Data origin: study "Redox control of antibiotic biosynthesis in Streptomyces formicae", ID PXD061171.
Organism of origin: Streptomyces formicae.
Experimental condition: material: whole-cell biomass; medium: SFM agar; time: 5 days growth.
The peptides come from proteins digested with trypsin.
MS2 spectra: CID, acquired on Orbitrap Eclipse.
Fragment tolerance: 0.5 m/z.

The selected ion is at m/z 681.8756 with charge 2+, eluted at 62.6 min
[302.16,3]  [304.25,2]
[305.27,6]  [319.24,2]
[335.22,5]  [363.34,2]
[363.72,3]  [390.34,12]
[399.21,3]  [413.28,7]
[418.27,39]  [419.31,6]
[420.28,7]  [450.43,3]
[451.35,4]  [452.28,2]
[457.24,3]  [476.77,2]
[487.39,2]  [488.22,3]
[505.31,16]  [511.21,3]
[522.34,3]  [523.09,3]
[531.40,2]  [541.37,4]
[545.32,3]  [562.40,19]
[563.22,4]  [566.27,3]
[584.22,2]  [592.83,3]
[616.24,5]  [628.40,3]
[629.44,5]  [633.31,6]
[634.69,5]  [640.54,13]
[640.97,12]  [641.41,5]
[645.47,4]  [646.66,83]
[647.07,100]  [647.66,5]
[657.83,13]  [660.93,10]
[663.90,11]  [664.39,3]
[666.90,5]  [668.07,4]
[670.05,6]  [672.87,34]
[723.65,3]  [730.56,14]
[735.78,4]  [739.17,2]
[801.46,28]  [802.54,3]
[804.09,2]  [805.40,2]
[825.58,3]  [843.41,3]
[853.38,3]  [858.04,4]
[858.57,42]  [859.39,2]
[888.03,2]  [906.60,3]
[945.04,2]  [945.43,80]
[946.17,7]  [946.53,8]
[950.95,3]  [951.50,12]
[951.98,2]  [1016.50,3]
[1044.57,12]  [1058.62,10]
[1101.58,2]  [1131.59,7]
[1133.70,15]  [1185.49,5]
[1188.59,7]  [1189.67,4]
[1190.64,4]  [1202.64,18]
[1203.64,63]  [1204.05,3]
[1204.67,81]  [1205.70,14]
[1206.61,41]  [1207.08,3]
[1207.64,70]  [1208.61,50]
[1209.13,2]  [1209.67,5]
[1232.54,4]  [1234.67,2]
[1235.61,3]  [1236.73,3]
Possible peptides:
  [+304.2071]-LSGPAAGWGSR	99%
Mods: a TMTpro tag on the N-terminus; Explained intensity: 28%; Protein match: Salicylate hydroxylase (KY5_7511, A0A291QLF0); Residues: 445-455; Organism: Streptomyces formicae; Observed mass: 1361.737 Da
Peak assignments: [(945.43, "y10"), (858.57, "y9 or b7"), (418.27, "b1"), (672.87, "p-H2O++"), (801.46, "y8 or b6"), (562.40, "b3 or y5"), (505.31, "y4 or b2"), (730.56, "b5"), (1044.57, "b8"), (390.34, "a1"), (1188.59, "b10"), (419.31, "b1 isotope"), (633.31, "y6"), (1189.67, "b10 isotope"), (302.16, "y3-NH3"), (319.24, "y3"), (1101.58, "b9")]